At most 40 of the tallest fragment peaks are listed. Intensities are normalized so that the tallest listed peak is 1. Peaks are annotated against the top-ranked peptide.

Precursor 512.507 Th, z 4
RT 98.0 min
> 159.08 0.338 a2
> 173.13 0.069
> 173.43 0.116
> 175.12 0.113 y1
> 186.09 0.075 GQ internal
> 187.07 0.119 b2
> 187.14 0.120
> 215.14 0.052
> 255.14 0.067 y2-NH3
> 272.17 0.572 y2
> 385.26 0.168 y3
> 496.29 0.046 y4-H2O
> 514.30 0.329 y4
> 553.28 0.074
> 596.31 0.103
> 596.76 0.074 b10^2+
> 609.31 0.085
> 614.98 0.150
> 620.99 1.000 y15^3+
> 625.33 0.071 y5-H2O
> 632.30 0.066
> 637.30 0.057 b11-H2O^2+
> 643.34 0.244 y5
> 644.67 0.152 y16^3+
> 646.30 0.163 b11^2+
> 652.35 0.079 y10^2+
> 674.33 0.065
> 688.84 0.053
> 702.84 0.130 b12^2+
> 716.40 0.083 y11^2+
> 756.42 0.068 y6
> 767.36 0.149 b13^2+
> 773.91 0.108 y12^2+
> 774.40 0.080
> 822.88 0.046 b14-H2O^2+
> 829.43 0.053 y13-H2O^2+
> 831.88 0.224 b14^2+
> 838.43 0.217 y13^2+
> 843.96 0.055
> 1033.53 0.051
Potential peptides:
1) DAGQEDKYREVLEEIPR (confidence 0.99)
Mods: none
Calculated mass: 2046.0018 Da
Intensity explained: 81%
Bond coverage: 13 of 16
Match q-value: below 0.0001
Protein: Oxaloacetate decarboxylase alpha subunit (ABID13_002800, A0AA41K5X9)
Residues: 318-334
Species: Enterocloster citroniae

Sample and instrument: Sample details: material: cell lysate; treatment: vehicle (DMSO); time: 4 h. The proteins had been digested by trypsin. The mass spectrometer was Orbitrap Fusion.